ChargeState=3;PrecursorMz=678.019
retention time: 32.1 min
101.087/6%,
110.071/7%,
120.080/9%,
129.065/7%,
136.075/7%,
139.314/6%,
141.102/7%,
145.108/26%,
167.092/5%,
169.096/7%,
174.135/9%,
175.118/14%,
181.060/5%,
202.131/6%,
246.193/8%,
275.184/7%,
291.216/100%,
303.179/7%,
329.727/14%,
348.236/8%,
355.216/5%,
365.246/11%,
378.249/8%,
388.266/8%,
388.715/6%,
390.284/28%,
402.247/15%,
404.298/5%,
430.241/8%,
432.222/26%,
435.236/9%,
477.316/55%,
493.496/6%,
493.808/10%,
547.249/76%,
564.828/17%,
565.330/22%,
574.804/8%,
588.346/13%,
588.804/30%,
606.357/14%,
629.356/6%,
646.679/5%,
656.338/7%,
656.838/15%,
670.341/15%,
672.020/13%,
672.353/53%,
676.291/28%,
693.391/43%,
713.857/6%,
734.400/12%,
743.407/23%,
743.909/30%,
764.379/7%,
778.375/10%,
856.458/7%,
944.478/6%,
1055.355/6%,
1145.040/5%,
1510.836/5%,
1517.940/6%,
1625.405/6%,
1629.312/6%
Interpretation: (itraq4)-GTEDEVEK(itraq4)YSESVK(itraq4) 0.99
Mods: an iTRAQ 4-plex tag on the N-terminus, an iTRAQ 4-plex tag on K8 and an iTRAQ 4-plex tag on K14
Calculated monoisotopic mass: 2031.0374 Da
Cleavages seen: 13 of 13
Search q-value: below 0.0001
Measured neutral mass: 2031.035 Da
Peak identities: 136.075 = Imm-Y, 145.108 = intact tag, 174.135 = a1+, 202.131 = b1+, 275.184 = a2+, 291.216 = y1+, 303.179 = b2+, 390.284 = y2+, 402.247 = int. EK(itraq4), 432.222 = b3+, 477.316 = y3+, 547.249 = b4+, 564.828 = y7++, 565.330 = y7++ 13C, 588.346 = y4-H2O+, 588.804 = b8++, 606.357 = y4+, 629.356 = y8++, 670.341 = b9++, 672.020 = precursor-H2O+++, 676.291 = b5+, 693.391 = y5+, 713.857 = b10++, 734.400 = y10-H2O++, 743.407 = y10++, 743.909 = y10++ 13C, 778.375 = b11++, 856.458 = y6+

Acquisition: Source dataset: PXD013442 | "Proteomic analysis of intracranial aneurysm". Origin (species): Homo sapiens. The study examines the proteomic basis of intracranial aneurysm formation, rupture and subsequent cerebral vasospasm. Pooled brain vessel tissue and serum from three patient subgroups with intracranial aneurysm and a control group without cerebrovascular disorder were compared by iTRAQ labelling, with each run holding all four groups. Experimental condition: material: brain vessel tissue; groups in itraq mix: control and three intracranial aneurysm subgroups (pooled). Enzymatic digestion was performed using trypsin. Peptides were fragmented with HCD and the spectra were recorded on LTQ Orbitrap.